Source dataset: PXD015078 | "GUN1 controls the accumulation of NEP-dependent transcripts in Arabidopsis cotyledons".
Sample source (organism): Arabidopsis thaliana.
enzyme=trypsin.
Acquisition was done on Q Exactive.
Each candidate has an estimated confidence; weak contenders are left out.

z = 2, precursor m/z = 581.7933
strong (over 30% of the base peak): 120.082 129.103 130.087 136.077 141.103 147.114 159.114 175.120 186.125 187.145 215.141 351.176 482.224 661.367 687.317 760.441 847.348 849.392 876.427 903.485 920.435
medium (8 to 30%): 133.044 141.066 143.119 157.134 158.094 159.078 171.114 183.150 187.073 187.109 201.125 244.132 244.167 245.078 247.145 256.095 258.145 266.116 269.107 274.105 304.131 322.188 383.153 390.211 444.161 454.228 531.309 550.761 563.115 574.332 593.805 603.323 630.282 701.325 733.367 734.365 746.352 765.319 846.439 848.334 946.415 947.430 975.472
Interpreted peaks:
ion	m/z
b2-H2O	141.066
y1-NH3	158.094
b2	159.078
y1	175.120
b3-H2O	256.095
b3	274.105
y3	390.211
y5	574.332
y6	661.367
y7	760.441
Candidates, best first:
1. ASDEVSALSQR, 90%
Molecular formula: C46H79N15O20 | Monoisotopic mass: 1161.5626 Da | Intensity explained: 15% | Bonds covered: 7 of 10 | Precursor neutral mass: 1161.572 Da